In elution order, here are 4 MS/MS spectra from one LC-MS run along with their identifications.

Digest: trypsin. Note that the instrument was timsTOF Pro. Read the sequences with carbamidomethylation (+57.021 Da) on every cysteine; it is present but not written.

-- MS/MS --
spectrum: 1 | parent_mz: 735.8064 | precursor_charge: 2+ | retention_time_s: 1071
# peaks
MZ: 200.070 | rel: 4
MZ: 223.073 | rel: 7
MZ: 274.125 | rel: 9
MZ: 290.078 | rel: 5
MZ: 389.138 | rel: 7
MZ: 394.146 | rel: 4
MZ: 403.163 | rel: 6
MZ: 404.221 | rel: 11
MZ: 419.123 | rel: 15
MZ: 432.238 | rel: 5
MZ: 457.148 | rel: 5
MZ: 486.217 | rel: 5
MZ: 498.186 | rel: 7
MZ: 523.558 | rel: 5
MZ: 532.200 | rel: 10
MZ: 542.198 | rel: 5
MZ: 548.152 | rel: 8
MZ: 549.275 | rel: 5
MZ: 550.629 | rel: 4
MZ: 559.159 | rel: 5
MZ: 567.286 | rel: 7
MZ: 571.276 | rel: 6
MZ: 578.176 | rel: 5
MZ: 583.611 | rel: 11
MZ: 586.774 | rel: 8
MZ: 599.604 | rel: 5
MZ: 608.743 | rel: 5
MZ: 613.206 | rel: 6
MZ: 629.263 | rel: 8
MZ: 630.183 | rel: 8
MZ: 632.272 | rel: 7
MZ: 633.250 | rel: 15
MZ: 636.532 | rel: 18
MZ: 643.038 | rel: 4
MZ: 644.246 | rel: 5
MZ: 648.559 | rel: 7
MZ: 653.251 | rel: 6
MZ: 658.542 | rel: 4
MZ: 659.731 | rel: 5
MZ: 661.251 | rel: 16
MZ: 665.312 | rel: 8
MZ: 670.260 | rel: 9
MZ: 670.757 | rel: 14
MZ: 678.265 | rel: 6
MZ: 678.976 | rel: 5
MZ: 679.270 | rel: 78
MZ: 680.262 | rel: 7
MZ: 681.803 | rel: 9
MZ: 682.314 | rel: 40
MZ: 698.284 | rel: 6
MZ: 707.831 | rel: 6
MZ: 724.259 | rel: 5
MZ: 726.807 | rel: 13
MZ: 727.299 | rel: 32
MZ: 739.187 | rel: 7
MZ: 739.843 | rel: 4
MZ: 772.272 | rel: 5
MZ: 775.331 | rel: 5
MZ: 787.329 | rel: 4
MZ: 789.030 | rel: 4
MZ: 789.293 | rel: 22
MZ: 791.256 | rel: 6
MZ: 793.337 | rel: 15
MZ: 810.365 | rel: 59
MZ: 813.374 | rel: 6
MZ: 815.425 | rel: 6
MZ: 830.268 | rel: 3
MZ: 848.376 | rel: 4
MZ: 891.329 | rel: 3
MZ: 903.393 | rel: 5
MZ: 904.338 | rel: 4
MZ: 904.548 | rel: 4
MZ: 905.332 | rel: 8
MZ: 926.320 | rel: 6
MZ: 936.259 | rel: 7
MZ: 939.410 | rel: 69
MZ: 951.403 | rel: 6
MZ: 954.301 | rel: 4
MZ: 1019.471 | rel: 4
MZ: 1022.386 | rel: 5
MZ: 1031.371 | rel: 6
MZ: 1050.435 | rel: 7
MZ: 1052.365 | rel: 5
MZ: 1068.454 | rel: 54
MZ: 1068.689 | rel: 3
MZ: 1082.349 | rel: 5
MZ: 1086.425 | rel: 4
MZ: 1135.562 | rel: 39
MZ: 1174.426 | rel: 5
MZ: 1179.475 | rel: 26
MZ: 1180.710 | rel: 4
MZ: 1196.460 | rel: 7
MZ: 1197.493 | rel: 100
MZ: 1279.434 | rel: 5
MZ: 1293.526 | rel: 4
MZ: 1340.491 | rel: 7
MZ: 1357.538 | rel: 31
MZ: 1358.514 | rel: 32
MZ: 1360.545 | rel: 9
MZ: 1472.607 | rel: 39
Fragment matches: y3 +QTR = 404.22, y4 +Y = 567.29, y5 +D = 682.31, y6 +Q = 810.37, y7 +E = 939.41, y8 +E = 1068.45, y9 +E = 1197.49, y10 +C = 1357.54, y10^2+ = 679.27, b2 +IC = 274.13, b3 +E = 403.16, b4 +E = 532.20, b5 +E = 661.25, b6 +Q = 789.29, b7 +D = 904.34, y4-H2O = 549.28, y6-NH3 = 793.34, y8-H2O = 1050.44, y9-H2O = 1179.48, y10-NH3 = 1340.49, y10-H2O^2+ = 670.26, y10-NH3^2+ = 670.76, b6-NH3 = 772.27, a5 = 633.25, parent-H2O^2+ = 726.81, parent-NH3^2+ = 727.30, internal CE = 290.08, internal CEE = 419.12
Proposed peptide: ICEEEQDYQTR
Certainty: almost certain

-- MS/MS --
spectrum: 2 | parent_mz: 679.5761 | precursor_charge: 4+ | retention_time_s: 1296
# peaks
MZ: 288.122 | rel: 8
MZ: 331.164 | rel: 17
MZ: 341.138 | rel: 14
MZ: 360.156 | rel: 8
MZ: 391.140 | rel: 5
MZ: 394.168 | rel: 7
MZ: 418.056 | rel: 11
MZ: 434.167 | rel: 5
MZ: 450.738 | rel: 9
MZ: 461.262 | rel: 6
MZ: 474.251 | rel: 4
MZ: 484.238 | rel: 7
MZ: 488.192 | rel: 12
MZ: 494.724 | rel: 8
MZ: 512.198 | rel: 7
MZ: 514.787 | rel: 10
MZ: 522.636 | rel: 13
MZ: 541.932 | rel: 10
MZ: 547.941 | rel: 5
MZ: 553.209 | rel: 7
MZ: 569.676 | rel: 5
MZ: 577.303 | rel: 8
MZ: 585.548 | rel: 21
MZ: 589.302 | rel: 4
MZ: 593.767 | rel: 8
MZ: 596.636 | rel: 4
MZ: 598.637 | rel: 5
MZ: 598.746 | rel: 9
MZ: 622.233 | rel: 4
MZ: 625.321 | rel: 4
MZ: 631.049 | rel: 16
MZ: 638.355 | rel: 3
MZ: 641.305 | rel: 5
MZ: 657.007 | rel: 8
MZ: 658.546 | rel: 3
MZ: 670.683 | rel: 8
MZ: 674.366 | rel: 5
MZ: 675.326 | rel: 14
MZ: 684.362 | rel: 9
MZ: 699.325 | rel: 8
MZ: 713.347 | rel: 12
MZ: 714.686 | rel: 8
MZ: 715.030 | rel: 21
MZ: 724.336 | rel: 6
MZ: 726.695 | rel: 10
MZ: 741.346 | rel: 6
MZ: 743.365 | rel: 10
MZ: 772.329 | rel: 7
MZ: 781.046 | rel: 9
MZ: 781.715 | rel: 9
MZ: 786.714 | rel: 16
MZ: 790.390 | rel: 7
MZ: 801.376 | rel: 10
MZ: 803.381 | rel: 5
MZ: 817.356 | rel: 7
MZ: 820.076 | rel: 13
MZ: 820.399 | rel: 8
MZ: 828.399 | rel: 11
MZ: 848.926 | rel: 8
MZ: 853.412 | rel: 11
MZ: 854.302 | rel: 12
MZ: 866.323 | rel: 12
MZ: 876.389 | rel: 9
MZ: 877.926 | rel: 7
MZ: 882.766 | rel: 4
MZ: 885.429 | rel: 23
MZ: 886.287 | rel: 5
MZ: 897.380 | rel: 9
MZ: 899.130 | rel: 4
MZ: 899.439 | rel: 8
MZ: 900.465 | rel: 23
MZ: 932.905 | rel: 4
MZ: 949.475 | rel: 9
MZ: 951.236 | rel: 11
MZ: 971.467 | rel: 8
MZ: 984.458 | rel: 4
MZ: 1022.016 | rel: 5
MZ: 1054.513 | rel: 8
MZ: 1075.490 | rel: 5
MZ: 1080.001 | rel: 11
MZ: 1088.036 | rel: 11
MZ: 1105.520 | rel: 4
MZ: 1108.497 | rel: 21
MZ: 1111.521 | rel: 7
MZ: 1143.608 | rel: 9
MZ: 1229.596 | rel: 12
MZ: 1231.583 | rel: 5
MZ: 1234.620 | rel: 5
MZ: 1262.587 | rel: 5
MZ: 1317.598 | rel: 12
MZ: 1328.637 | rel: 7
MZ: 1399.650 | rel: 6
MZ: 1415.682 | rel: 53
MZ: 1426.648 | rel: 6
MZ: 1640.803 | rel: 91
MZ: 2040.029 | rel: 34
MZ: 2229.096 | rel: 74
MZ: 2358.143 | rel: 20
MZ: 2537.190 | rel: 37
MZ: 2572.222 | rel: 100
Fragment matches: y4 = 474.25, y6 +VT = 674.37, y8 +PE = 900.47, y8^2+ = 450.74, y9^2+ +K = 514.79, y13 = 1415.68, y15 +PQ = 1640.80, y16^2+ +E = 885.43, y17^2+ +K = 949.48, y18^3+ +A = 657.01, y19 +A = 2040.03, y21^3+ +ST = 743.37, y23^2+ +TE = 1229.60, y23^3+ = 820.08, b5 = 488.19, b11 = 1075.49, parent-NH3^4+ = 675.33
Proposed peptide: AADTESTAAKEPQSADNKPEVTEPTK
Certainty: highly likely

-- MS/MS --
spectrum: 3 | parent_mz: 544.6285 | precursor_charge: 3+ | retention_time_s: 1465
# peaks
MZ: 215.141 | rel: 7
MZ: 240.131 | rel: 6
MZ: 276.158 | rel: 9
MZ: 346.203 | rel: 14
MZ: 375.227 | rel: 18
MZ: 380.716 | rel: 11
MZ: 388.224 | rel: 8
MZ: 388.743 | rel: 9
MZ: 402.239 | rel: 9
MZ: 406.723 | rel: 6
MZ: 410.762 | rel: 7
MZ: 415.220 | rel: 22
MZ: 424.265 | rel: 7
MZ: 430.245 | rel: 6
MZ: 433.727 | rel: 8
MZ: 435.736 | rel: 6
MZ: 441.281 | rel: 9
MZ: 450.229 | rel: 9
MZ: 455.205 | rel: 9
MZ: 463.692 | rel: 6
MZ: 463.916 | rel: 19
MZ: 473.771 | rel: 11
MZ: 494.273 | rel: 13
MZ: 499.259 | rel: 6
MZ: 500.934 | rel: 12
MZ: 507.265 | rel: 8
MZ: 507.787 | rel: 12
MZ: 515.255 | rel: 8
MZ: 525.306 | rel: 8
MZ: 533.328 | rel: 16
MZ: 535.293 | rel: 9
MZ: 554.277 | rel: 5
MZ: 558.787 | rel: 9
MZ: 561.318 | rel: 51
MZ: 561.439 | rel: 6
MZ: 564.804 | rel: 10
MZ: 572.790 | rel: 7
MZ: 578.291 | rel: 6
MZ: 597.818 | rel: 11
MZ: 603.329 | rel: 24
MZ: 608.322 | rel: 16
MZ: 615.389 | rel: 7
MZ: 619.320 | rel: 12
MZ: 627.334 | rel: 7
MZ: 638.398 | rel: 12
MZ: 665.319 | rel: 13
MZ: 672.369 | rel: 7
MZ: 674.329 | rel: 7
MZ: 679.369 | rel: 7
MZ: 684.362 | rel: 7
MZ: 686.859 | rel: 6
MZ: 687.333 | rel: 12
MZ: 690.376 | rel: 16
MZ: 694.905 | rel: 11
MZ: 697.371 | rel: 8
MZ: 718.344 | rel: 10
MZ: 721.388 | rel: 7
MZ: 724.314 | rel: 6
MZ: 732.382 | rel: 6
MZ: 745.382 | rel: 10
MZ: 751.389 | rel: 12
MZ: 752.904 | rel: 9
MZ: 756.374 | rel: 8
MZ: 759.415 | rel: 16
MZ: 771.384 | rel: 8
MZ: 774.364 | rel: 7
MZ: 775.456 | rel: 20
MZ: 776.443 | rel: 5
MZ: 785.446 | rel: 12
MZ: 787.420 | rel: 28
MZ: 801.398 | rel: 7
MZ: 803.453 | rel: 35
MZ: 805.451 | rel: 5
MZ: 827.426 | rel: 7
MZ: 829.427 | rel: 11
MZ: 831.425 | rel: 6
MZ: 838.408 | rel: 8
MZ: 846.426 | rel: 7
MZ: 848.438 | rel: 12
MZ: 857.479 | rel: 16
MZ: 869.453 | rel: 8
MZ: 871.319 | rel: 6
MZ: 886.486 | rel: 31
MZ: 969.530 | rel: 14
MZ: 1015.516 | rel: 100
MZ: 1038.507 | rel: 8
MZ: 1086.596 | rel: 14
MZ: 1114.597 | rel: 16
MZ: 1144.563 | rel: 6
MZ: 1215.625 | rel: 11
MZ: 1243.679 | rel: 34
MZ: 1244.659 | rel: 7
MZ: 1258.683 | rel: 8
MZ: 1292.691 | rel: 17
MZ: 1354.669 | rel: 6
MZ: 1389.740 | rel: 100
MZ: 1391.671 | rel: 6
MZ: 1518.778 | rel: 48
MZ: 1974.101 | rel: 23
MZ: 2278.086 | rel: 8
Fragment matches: y2 +EK = 276.16, y3 +V = 375.23, y5 +VE = 603.33, y6 +E = 732.38, y7 +P = 829.43, y7^2+ = 415.22, y11 = 1292.69, y12 +P = 1389.74, y12^3+ = 463.92, y13 +E = 1518.78, b7 = 803.45, b10^2+ +PEV = 564.80, y12-NH3^2+ = 686.86, y13-NH3^2+ = 751.39, b7-H2O = 785.45, a2 = 215.14, a7 = 775.46, internal PVRA = 424.27, internal PEVEV = 554.28
Proposed peptide: IEPVRAHPEVEVEK
Certainty: almost certain

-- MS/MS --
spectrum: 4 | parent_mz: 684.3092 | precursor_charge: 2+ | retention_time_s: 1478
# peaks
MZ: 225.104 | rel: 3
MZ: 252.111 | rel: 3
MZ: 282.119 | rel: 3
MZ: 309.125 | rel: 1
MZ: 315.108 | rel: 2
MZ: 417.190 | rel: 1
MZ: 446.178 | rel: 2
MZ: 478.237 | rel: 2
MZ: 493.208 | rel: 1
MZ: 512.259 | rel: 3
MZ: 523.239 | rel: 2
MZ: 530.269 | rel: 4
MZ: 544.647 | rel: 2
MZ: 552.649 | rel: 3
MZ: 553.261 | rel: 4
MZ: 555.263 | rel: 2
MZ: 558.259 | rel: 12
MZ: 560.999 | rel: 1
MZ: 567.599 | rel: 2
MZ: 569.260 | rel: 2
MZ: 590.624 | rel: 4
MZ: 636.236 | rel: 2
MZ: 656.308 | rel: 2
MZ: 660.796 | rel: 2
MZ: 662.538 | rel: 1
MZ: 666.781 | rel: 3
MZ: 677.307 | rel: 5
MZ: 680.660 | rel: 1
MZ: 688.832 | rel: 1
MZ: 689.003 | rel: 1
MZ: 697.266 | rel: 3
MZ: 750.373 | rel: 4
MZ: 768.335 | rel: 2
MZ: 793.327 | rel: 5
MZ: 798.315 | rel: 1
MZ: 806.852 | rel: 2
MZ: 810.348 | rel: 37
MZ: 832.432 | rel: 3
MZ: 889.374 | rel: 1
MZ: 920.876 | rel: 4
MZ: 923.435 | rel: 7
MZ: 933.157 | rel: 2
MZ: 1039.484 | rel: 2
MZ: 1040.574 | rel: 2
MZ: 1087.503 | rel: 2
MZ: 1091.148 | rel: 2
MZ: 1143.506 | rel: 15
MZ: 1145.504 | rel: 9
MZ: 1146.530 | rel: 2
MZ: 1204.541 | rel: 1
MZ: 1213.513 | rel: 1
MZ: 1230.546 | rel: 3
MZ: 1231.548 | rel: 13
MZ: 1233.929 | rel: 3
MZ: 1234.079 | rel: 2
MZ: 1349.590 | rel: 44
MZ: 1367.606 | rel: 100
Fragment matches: y5 = 553.26, y7 +PC = 810.35, y8 +L = 923.44, y10 +GY = 1143.51, y11 +S = 1230.55, b3 +HSG = 282.12, b5 +YL = 558.26, y4-H2O = 478.24, y7-NH3 = 793.33, y11-NH3 = 1213.51, a5 = 530.27, parent = 1367.61, internal PCG = 315.11, internal PCGTGY = 636.24
Proposed peptide: HSGYLPCGTGYR
Certainty: highly likely
Source protein: Putative keratin-associated protein (A0A8K1W198)